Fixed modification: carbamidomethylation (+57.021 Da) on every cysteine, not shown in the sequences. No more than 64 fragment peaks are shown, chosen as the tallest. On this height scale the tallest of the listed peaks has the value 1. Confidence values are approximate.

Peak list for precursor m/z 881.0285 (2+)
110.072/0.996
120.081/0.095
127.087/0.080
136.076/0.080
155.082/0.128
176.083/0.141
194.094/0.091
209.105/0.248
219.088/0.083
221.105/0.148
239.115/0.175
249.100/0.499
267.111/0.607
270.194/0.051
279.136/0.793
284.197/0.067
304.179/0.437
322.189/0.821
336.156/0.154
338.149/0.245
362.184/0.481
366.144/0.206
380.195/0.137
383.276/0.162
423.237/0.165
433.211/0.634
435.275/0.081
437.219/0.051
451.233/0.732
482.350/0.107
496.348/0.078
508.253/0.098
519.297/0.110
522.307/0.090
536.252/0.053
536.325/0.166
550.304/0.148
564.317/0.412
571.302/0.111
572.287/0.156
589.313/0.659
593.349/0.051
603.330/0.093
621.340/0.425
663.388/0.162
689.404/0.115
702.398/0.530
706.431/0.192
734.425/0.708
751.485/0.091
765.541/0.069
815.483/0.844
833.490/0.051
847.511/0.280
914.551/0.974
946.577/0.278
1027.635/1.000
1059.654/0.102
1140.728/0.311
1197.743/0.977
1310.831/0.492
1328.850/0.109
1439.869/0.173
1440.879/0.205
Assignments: 110.072 = imm. H, 127.087 = internal PG-CO, 136.076 = imm. Y, 155.082 = internal PG, 209.105 = internal AH, 239.115 = internal HE-CO, 249.100 = internal HE-H2O, 267.111 = internal HE, 270.194 = internal LR, 279.136 = y2, 284.197 = internal LGL, 304.179 = b3-H2O, 322.189 = b3, 336.156 = y3, 338.149 = internal AHE, 362.184 = internal HEL-H2O, 380.195 = internal HEL, 383.276 = internal ILR, 423.237 = a4, 433.211 = y4, 437.219 = internal HELG, 451.233 = b4, 482.350 = internal VILR, 536.325 = a5, 564.317 = b5, 572.287 = y5-NH3, 589.313 = y5, 603.330 = b6-H2O, 621.340 = b6, 702.398 = y6, 706.431 = a7, 734.425 = b7, 815.483 = y7, 847.511 = b8, 914.551 = y8, 946.577 = b9, 1027.635 = y9, 1059.654 = b10, 1140.728 = y10, 1197.743 = y11, 1310.831 = y12, 1328.850 = b12, 1439.869 = y13, 1440.879 = y13 isotope
Peptide candidates:
1) LAHELGLLVILRPGPY (0.99)
Mods: none
Chemical formula: C84H137N21O20
Theoretical neutral mass: 1760.0349 Da
Matched intensity: 89%
Protein: Beta-galactosidase (GLB1, P16278)
Species: Homo sapiens
Precursor neutral mass: 1760.042 Da

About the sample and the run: The origin of the sample is Homo sapiens. Fragmented by HCD.